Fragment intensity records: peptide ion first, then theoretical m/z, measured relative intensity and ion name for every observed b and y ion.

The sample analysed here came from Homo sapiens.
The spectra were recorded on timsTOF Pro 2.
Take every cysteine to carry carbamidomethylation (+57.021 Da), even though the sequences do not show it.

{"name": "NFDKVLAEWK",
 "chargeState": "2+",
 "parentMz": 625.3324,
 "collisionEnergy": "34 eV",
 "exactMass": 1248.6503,
 "peaks": [[262.119, 58, "b2"], [333.192, 90, "y2"], [377.146, 25, "b3"], [462.235, 53, "y3"], [505.241, 41, "b4"], [533.272, 79, "y4"], [604.309, 62, "b5"], [646.356, 82, "y5"], [717.393, 28, "b6"], [745.424, 100, "y6"], [788.430, 48, "b7"], [873.519, 98, "y7"], [917.473, 37, "b8"], [988.546, 82, "y8"], [1103.552, 22, "b9"], [1135.615, 21, "y9"]]}

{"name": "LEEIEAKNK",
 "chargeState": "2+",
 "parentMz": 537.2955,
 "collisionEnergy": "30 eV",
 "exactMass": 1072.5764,
 "peaks": [[243.134, 13, "b2"], [372.177, 9, "b3"], [485.261, 2, "b4"], [589.330, 24, "y5"], [614.303, 10, "b5"], [702.414, 24, "y6"], [813.435, 13, "b7"], [831.457, 100, "y7"], [960.500, 51, "y8"]]}

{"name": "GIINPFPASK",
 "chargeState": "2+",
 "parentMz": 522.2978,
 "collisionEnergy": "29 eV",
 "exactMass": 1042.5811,
 "peaks": [[234.145, 17, "y2"], [305.182, 20, "y3"], [398.240, 20, "b4"], [402.235, 33, "y4"], [495.293, 18, "b5"], [549.303, 20, "y5"], [642.361, 11, "b6"], [646.356, 59, "y6"], [739.414, 13, "b7"], [760.399, 100, "y7"], [873.483, 27, "y8"]]}

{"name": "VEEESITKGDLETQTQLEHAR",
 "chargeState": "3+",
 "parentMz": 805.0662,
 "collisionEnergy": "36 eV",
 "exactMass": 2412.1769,
 "peaks": [[512.258, 40, "y4"], [601.301, 100, "b11^2+"], [625.342, 58, "y5"], [753.400, 41, "y6"], [813.416, 55, "y14^2+"], [854.448, 60, "y7"], [963.998, 75, "y17^2+"], [982.506, 50, "y8"], [1028.519, 28, "y18^2+"], [1083.554, 59, "y9"], [1093.040, 59, "y19^2+"], [1431.685, 28, "b13"]]}

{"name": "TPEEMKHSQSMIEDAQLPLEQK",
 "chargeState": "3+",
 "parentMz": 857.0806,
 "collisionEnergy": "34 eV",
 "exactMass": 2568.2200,
 "peaks": [[328.150, 60, "b3"], [404.214, 53, "y3"], [534.743, 86, "b9^2+"], [614.351, 31, "y5"], [643.779, 92, "b11^2+"], [700.321, 65, "b12^2+"], [727.435, 23, "y6"], [764.842, 88, "b13^2+"], [822.356, 60, "b14^2+"], [853.387, 71, "b7"], [855.493, 38, "y7"], [857.874, 41, "b15^2+"], [858.927, 100, "y15^2+"], [921.904, 38, "b16^2+"], [926.531, 28, "y8"], [978.445, 51, "b17^2+"], [1041.557, 79, "y9"], [1148.035, 25, "b20^2+"], [1170.600, 19, "y10"], [1186.067, 45, "y20^2+"], [1212.064, 36, "b21^2+"], [1283.684, 22, "y11"], [1286.550, 29, "b11"]]}

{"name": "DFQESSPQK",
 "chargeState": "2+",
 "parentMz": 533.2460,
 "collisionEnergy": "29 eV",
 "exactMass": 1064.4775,
 "peaks": [[372.224, 29, "y3"], [391.161, 21, "b3"], [459.256, 8, "y4"], [546.288, 32, "y5"], [607.236, 16, "b5"], [675.331, 100, "y6"], [694.268, 28, "b6"], [791.321, 18, "b7"], [803.389, 74, "y7"], [919.379, 17, "b8"], [950.458, 11, "y8"]]}

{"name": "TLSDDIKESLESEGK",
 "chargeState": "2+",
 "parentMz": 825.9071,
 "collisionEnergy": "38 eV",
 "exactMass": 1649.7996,
 "peaks": [[302.171, 80, "b3"], [532.225, 97, "b5"], [645.309, 70, "b6"], [662.336, 93, "y6"], [749.368, 78, "y7"], [878.410, 100, "y8"], [1006.505, 45, "y9"], [1119.589, 43, "y10"], [1231.605, 37, "b11"], [1436.675, 75, "y13"]]}

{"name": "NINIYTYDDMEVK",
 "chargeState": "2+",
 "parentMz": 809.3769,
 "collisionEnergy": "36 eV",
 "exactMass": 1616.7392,
 "peaks": [[228.134, 21, "b2"], [342.177, 44, "b3"], [375.224, 20, "y3"], [455.261, 41, "b4"], [506.264, 32, "y4"], [618.325, 24, "b5"], [621.291, 29, "y5"], [719.372, 17, "b6"], [736.318, 15, "y6"], [882.436, 4, "b7"], [899.382, 23, "y7"], [1000.429, 100, "y8"], [1112.490, 18, "b9"], [1163.493, 15, "y9"], [1276.577, 8, "y10"], [1390.620, 36, "y11"]]}

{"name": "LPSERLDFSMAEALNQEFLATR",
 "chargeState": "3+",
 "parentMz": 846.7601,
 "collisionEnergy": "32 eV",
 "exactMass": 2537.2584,
 "peaks": [[276.167, 50, "y2"], [347.204, 56, "y3"], [432.732, 77, "y7^2+"], [460.288, 100, "y4"], [546.296, 84, "y9^2+"], [581.814, 69, "y10^2+"], [588.790, 69, "b10^2+"], [607.356, 59, "y5"], [624.308, 75, "b11^2+"], [646.336, 64, "y11^2+"], [688.829, 22, "b12^2+"], [724.348, 53, "b13^2+"], [736.399, 59, "y6"], [747.375, 47, "y13^2+"], [780.890, 81, "b14^2+"], [811.431, 55, "b7"], [837.911, 100, "b15^2+"], [864.425, 22, "y15^2+"], [864.457, 61, "y7"], [901.941, 55, "b16^2+"], [921.938, 56, "y16^2+"], [966.462, 25, "b17^2+"], [978.480, 46, "y17^2+"], [978.500, 95, "y8"], [1039.996, 50, "b18^2+"], [1091.584, 40, "y9"], [1096.538, 65, "b19^2+"], [1132.057, 36, "b20^2+"], [1162.621, 78, "y10"], [1164.568, 48, "y20^2+"], [1176.572, 35, "b10"], [1247.609, 44, "b11"], [1291.664, 31, "y11"], [1362.701, 22, "y12"], [1376.651, 18, "b12"], [1447.689, 39, "b13"], [1493.742, 24, "y13"]]}

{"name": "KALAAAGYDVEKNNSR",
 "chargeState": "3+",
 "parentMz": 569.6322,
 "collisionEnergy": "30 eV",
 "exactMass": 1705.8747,
 "peaks": [[262.151, 33, "y2"], [313.223, 30, "b3"], [374.191, 33, "y6^2+"], [376.194, 29, "y3"], [423.725, 35, "y7^2+"], [431.227, 40, "b9^2+"], [455.298, 36, "b5"], [480.761, 32, "b10^2+"], [481.239, 56, "y8^2+"], [490.237, 25, "y4"], [526.335, 46, "b6"], [562.770, 46, "y9^2+"], [583.356, 45, "b7"], [591.281, 46, "y10^2+"], [609.330, 26, "b12^2+"], [618.332, 48, "y5"], [626.799, 91, "y11^2+"], [662.318, 100, "y12^2+"], [697.837, 52, "y13^2+"], [723.373, 28, "b14^2+"], [746.420, 28, "b8"], [747.374, 49, "y6"], [754.379, 79, "y14^2+"], [789.897, 52, "y15^2+"], [846.443, 6, "y7"], [861.446, 65, "b9"], [960.515, 19, "b10"], [961.470, 64, "y8"], [1089.557, 34, "b11"], [1124.533, 22, "y9"], [1181.555, 30, "y10"], [1217.652, 23, "b12"], [1252.592, 19, "y11"], [1323.629, 29, "y12"], [1394.666, 23, "y13"]]}

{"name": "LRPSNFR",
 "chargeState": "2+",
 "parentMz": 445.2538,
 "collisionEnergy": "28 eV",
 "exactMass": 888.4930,
 "peaks": [[270.192, 27, "b2"], [322.187, 5, "y2"], [436.230, 7, "y3"], [454.277, 6, "b4"], [523.262, 12, "y4"], [568.320, 20, "b5"], [620.315, 100, "y5"], [715.389, 8, "b6"], [776.416, 5, "y6"]]}

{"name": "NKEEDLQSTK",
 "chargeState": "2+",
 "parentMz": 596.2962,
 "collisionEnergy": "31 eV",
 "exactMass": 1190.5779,
 "peaks": [[243.145, 35, "b2"], [248.160, 19, "y2"], [335.193, 56, "y3"], [372.188, 36, "b3"], [463.251, 22, "y4"], [501.230, 30, "b4"], [576.335, 26, "y5"], [616.257, 27, "b5"], [691.362, 24, "y6"], [729.341, 12, "b6"], [820.405, 91, "y7"], [857.400, 23, "b7"], [944.432, 23, "b8"], [949.447, 100, "y8"], [1045.480, 60, "b9"]]}